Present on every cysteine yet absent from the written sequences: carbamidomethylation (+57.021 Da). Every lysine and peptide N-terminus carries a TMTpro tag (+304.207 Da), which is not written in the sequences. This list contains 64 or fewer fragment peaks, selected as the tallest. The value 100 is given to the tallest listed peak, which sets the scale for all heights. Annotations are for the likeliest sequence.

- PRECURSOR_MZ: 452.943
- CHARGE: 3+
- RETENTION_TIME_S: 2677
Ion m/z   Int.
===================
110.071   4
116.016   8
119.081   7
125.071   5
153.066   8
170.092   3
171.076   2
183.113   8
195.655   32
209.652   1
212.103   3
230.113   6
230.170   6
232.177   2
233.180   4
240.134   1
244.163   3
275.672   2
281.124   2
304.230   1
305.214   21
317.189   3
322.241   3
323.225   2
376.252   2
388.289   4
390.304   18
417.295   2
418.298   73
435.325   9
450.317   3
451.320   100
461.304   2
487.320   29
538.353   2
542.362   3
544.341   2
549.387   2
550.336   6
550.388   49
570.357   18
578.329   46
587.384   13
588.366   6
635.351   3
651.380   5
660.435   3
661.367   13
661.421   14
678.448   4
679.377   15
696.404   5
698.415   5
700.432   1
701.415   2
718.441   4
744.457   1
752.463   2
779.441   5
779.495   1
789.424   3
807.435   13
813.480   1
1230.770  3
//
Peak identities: 305.214 cleaved tag, 390.304 a1, 418.298 b1, 451.320 y1, 550.336 a2, 578.329 b2, 635.351 b3, 779.495 y5
ID: LCGSALK
Match probability: 75%
Next best: ICGSALK (10%)
Measured neutral mass: 1355.807 Da

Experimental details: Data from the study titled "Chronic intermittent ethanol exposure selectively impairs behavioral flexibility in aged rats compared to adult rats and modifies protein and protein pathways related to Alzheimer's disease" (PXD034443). Sample source (organism): Rattus norvegicus. Sample details: material: hippocampus; time: aged (70 weeks old at start); tmt mix: ethanol gavage and water gavage rats; fraction: 12. Cleaved with trypsin. Acquisition instrument: Q Exactive HF.